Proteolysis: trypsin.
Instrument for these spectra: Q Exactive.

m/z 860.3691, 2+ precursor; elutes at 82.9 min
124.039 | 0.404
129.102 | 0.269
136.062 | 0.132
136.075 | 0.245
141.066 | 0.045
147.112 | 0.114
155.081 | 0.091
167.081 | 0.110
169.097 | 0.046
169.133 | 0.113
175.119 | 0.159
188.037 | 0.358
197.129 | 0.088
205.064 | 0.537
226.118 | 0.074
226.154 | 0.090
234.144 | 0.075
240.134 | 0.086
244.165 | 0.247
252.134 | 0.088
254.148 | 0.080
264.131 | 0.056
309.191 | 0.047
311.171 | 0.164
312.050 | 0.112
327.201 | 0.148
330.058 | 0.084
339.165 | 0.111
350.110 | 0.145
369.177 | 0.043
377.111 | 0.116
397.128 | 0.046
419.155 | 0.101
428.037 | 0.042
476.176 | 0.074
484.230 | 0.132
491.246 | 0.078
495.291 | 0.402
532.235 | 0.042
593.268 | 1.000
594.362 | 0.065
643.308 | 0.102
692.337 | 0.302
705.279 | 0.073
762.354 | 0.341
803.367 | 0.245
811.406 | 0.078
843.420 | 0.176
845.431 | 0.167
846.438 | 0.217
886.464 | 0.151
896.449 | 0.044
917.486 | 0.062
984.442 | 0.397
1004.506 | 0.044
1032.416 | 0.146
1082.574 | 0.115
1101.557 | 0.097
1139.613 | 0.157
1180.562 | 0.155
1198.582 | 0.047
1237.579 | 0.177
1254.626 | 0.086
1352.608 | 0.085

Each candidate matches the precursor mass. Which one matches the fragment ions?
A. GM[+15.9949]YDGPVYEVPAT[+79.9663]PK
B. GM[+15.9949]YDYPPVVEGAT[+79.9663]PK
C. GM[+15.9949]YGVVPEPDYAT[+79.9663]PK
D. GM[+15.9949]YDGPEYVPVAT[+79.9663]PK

Answer: A, GM[+15.9949]YDGPVYEVPAT[+79.9663]PK. Series b and y, matched ions: 9 for A, 5 for B, 4 for C and 7 for D.

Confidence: very strong, 99%
Fragment assignments: 129.102 = y1-H2O, 136.075 = imm(Y), 141.066 = b2-CH4SO, 147.112 = y1, 155.081 = GP internal, 169.097 = PA internal, 169.133 = PV-CO internal, 197.129 = PV internal, 205.064 = b2, 226.154 = y2-H2O, 244.165 = y2, 254.148 = GPV internal, 327.201 = y3-H3PO4, 350.110 = PAT[+79.9663] internal, 369.177 = DGPV internal, 419.155 = b4-CH4SO, 476.176 = b5-CH4SO, 491.246 = VYEV internal, 495.291 = y5-H3PO4, 593.268 = y5, 594.362 = y6-H3PO4, 692.337 = y6, 803.367 = y7-H2O, 886.464 = y8-H3PO4, 984.442 = y8, 1139.613 = y11-H3PO4, 1180.562 = y10, 1237.579 = y11, 1254.626 = y12-H3PO4, 1352.608 = y12